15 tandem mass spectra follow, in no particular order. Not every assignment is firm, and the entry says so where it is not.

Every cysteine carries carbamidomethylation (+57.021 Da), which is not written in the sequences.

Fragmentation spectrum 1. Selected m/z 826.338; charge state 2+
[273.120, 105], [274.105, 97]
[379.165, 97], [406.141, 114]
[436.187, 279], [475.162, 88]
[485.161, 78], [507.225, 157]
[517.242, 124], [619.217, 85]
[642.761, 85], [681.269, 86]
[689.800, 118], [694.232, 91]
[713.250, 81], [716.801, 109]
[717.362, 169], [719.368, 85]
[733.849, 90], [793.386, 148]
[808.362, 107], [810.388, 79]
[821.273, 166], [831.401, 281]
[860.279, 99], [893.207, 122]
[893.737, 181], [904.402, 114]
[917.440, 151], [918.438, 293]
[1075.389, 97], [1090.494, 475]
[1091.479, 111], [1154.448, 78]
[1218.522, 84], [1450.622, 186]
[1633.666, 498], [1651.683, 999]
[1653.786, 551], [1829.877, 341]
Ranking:
1. SDACQGDSGGPLACEK: 0.99
Formula: C63H102N20O28S2
Matched intensity: 50%
Ions assigned: 274.105 b3, 436.187 y3, 475.162 int DACQ, 507.225 y4, 517.242 y10++, 619.217 b6, 681.269 y13-NH3++, 689.800 y13++, 716.801 y14-NH3++, 717.362 y6, 821.273 b8, 831.401 y8, 860.279 b9-H2O, 918.438 y9, 1090.494 y11, 1651.683 prec

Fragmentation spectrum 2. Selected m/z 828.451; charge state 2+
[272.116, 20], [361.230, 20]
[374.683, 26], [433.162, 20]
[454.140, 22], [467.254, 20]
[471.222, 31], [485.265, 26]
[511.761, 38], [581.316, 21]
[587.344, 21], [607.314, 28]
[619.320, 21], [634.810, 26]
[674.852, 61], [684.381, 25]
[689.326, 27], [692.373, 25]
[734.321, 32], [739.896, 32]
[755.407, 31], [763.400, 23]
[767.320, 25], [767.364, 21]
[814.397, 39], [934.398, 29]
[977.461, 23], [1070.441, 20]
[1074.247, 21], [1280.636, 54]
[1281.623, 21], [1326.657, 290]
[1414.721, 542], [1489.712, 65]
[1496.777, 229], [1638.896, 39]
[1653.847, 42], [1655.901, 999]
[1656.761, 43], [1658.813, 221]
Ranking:
1. LKHEDTNLASSTIVK: 0.60
Ions assigned: 361.230 b3-H2O, 511.761 b9++, 755.407 b14++, 763.400 y14-NH3++, 1280.636 b12-NH3, 1414.721 y13, 1655.901 prec

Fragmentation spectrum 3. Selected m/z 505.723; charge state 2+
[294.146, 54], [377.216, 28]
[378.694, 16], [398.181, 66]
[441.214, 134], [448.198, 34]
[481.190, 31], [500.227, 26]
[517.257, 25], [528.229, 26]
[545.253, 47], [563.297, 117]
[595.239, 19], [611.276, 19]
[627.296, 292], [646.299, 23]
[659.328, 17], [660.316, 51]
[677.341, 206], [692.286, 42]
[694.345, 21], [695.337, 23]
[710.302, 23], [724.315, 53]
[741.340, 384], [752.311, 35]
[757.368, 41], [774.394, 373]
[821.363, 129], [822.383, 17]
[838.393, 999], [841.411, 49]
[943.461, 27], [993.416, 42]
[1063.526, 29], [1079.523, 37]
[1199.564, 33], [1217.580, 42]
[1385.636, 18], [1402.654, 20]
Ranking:
1. GDPNWFM(+15.99)K: 0.99
Formula: C46H63N11O13S
Matched intensity: 81%
Ions assigned: 294.146 y2, 377.216 y3-CH4SO, 398.181 int PNW, 441.214 y3, 448.198 int NWF, 481.190 int WFM(+15.99), 545.253 int PNWF, 563.297 y4-CH4SO, 627.296 y4, 677.341 y5-CH4SO, 692.286 int PNWFM(+15.99), 724.315 y5-NH3, 741.340 y5, 774.394 y6-CH4SO, 821.363 y6-NH3, 838.393 y6

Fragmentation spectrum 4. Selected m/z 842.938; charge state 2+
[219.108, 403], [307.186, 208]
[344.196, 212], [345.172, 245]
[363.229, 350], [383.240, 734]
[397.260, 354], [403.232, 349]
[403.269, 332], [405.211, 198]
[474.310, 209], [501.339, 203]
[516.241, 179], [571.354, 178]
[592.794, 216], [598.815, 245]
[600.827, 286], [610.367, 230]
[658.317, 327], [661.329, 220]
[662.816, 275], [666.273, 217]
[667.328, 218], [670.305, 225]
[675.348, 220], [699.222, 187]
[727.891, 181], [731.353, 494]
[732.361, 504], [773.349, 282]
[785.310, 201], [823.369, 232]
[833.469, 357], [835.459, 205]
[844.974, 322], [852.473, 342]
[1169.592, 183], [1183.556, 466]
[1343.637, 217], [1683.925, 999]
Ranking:
1. FAVALDSEQNNIHVK: 0.90
Formula: C74H117N21O24
Matched intensity: 18%
Ions assigned: 383.240 y3, 610.367 y5, 675.348 y12-H2O++, 835.459 y7-NH3, 852.473 y7, 1183.556 y10

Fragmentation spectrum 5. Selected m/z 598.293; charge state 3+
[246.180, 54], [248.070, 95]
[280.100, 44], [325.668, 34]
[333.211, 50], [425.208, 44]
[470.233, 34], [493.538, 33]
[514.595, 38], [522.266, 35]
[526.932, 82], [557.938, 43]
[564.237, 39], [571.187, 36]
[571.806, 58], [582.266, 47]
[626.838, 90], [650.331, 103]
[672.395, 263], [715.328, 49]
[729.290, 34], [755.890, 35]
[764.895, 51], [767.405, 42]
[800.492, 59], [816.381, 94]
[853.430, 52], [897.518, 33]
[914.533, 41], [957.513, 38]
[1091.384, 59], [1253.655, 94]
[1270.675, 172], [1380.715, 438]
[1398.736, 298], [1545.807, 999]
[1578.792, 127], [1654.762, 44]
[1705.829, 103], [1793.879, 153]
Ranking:
1. SCFQQNNNKPEISVK: 0.99
Formula: C75H121N23O26S
Matched intensity: 70%
Ions assigned: 246.180 y2, 248.070 b2, 333.211 y3, 571.806 y10++, 626.838 y11-H2O++, 672.395 y6, 764.895 y13-NH3++, 800.492 y7, 853.430 y14++, 897.518 y8-NH3, 914.533 y8, 1253.655 y11-NH3, 1270.675 y11, 1380.715 y12-H2O, 1398.736 y12, 1545.807 y13, 1705.829 y14

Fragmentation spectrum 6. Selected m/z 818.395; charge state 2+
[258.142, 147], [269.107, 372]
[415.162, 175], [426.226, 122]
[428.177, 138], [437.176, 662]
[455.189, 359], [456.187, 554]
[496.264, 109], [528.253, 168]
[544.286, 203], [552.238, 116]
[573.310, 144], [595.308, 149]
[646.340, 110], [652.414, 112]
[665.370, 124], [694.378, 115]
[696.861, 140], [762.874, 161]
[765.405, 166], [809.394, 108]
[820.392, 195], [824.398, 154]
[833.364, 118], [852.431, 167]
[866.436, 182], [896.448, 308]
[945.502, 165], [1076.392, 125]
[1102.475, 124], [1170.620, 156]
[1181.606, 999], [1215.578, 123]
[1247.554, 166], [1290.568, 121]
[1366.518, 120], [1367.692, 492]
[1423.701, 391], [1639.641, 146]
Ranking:
1. HMWPFICQFIEK: 0.90
Formula: C78H110N18O17S2
Matched intensity: 41%
Ions assigned: 258.142 y2-H2O, 269.107 b2, 437.176 b3-H2O, 455.189 b3, 552.238 b4, 809.394 prec-H2O++, 824.398 y6, 1181.606 y9, 1247.554 b9, 1367.692 y10

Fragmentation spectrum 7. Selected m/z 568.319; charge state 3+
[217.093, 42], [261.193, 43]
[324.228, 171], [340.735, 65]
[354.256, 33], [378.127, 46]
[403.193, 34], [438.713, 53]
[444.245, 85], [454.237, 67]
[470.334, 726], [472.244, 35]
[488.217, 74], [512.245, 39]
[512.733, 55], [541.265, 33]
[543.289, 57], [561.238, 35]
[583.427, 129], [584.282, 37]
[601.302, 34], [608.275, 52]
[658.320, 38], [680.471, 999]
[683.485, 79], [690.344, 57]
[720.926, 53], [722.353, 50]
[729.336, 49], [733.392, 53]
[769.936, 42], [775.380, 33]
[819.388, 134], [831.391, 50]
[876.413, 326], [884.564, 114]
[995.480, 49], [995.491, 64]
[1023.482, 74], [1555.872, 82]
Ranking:
1. FM(+15.99)DASALTGIPLPLIK: 0.90
Formula: C79H131N17O22S
Matched intensity: 52%
Ions assigned: 324.228 int IPL, 340.735 y6++, 470.334 y4, 680.471 y6, 769.936 y15-NH3++, 995.491 a10, 1023.482 b10, 1555.872 y15

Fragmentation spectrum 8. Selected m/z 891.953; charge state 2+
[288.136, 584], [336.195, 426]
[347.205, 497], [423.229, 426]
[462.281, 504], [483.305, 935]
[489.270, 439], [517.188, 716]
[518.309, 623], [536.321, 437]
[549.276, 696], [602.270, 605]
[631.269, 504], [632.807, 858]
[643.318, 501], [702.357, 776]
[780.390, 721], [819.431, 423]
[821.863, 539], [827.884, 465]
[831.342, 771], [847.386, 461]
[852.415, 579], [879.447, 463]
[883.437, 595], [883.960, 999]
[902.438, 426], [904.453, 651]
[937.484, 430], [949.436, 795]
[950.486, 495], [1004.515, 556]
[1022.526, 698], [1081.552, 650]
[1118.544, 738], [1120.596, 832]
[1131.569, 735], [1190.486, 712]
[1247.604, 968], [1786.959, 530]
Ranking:
1. HVVSLEDVGLADSQWK: 0.90
Formula: C79H123N21O26
Matched intensity: 26%
Ions assigned: 423.229 b4, 518.309 b5-H2O, 536.321 b5, 780.390 b7, 879.447 b8, 883.437 prec-NH3++, 904.453 y8, 1118.544 y10, 1120.596 b11, 1247.604 y11

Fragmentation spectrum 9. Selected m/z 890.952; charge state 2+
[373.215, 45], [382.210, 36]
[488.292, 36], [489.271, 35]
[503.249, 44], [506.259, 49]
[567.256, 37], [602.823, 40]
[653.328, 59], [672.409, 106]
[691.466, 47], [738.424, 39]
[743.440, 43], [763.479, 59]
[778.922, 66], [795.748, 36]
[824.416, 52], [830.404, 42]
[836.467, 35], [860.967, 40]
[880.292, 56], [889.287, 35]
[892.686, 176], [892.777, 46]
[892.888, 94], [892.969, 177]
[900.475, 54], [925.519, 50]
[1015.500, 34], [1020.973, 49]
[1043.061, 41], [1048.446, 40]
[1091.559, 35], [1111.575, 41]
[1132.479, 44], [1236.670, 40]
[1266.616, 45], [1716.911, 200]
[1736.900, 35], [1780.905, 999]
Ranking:
1. KVYDFLSTFITSGM(+15.99)R: 0.90
Formula: C81H125N19O24S
Matched intensity: 36%
Ions assigned: 506.259 b4, 567.256 y5, 653.328 b5, 1015.500 y9, 1780.905 prec

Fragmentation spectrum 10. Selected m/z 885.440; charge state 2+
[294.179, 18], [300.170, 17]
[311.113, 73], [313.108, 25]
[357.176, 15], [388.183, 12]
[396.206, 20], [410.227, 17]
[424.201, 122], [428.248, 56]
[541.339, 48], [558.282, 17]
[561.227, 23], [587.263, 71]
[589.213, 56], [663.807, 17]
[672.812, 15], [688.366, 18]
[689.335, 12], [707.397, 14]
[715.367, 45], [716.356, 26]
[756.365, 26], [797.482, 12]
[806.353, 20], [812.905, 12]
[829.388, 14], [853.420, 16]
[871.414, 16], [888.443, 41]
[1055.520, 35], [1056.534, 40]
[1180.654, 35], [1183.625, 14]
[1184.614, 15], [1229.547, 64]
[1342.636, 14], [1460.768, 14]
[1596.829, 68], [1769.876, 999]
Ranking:
1. (+42.01)-MHLYKPACADIPSPK: 0.99
Formula: C79H124N20O22S2
Matched intensity: 74%
Ions assigned: 311.113 b2, 396.206 a3, 424.201 b3, 428.248 y4, 541.339 y5, 587.263 b4, 715.367 b5, 1055.520 y10, 1183.625 y11, 1229.547 b10, 1342.636 b11, 1596.829 y14, 1769.876 prec

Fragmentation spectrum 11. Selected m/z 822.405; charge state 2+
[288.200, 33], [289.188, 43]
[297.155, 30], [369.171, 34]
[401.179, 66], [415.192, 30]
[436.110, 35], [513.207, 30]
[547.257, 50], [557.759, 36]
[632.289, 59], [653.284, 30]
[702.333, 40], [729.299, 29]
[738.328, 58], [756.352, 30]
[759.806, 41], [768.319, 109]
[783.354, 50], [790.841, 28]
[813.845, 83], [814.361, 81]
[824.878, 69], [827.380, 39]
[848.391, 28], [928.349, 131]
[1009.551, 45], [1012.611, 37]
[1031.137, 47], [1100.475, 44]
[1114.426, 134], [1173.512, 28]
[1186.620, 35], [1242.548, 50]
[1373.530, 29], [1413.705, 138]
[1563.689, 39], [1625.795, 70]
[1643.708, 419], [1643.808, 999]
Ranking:
1. ERDLGMPDGEAALAAK: 0.90
Formula: C68H114N20O25S
Matched intensity: 36%
Ions assigned: 289.188 y3, 401.179 b3, 702.333 b6, 1100.475 b10, 1242.548 b12, 1643.808 prec

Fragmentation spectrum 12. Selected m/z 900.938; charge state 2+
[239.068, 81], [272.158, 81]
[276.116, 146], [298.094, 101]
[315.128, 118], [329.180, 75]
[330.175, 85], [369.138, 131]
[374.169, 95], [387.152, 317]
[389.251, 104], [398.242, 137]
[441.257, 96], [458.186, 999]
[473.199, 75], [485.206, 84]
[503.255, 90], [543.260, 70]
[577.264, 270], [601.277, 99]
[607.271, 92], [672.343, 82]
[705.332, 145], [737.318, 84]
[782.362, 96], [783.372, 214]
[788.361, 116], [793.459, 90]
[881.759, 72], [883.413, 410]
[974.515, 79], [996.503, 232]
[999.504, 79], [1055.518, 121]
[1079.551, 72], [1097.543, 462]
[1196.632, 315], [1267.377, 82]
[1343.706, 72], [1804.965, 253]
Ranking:
1. (+42.01)-TDQAFVTLTTNDAYAK: 0.90
Formula: C79H121N19O29
Matched intensity: 53%
Ions assigned: 315.128 int DQA, 369.138 b3-H2O, 387.152 b3, 458.186 b4, 672.343 y12++, 782.362 y7, 788.361 b7-NH3, 883.413 y8, 996.503 y9, 1079.551 y10-H2O, 1097.543 y10, 1196.632 y11, 1343.706 y12

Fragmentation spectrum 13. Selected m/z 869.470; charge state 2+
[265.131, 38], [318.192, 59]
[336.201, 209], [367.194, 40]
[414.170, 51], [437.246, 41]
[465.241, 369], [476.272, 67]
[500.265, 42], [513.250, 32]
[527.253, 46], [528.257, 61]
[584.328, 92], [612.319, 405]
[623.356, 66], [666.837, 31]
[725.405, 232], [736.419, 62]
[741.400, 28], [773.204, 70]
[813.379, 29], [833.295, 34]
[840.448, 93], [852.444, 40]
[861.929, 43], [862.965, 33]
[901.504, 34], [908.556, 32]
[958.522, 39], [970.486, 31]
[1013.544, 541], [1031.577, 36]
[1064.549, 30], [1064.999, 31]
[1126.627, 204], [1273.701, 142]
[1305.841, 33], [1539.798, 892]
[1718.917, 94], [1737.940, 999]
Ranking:
1. VVHEFIGGYIFLSTR: 0.90
Formula: C83H124N20O21
Matched intensity: 76%
Ions assigned: 318.192 b3-H2O, 336.201 b3, 465.241 b4, 513.250 int VHEF, 612.319 b5, 623.356 y5, 725.405 b6, 1013.544 y9, 1126.627 y10, 1273.701 y11, 1539.798 y13, 1737.940 prec

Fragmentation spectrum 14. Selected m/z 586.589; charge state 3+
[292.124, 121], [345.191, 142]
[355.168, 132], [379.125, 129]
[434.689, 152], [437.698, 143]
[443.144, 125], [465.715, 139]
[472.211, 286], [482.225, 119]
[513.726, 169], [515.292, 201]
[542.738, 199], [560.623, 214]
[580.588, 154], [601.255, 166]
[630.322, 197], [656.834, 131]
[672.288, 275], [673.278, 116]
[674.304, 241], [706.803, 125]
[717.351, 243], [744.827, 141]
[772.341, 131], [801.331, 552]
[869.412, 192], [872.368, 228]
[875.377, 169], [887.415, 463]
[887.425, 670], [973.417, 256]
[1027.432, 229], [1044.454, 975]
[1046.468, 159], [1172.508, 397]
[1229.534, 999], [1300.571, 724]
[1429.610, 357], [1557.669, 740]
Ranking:
1. AEAGEAGQATAEAECHR: 0.99
Formula: C68H108N24O29S
Matched intensity: 60%
Ions assigned: 292.124 y4-H2O++, 472.211 y3, 513.726 y9-H2O++, 580.588 prec-H2O+++, 601.255 y4, 672.288 y5, 706.803 y13-NH3++, 801.331 y6, 872.368 y7, 973.417 y8, 1027.432 y9-NH3, 1044.454 y9, 1172.508 y10, 1229.534 y11, 1300.571 y12, 1429.610 y13, 1557.669 y15

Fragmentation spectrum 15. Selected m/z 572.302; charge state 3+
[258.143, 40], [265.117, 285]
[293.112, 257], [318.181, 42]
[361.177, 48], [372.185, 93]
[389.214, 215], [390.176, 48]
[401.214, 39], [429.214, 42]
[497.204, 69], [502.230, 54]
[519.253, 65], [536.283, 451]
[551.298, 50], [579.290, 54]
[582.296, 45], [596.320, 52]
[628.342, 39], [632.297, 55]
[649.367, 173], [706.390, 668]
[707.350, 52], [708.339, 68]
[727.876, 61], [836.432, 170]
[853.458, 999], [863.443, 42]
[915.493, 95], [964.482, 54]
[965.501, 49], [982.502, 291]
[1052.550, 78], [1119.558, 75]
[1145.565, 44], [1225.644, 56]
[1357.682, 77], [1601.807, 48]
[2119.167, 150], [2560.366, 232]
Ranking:
1. IFVMATHGLLSSDAPR: 0.90
Formula: C76H123N21O22S
Matched intensity: 7%
Ions assigned: 429.214 b8++, 632.297 y6, 727.876 y14++, 915.493 y9, 1052.550 y10, 1601.807 y15

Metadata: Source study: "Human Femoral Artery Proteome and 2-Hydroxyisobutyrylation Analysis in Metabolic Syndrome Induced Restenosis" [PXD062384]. Sample: Homo sapiens. Protein digestion was performed with trypsin. The spectra were recorded on timsTOF Pro. Multiply charged fragments may be listed at their singly charged m/z, since the data were charge-deconvoluted.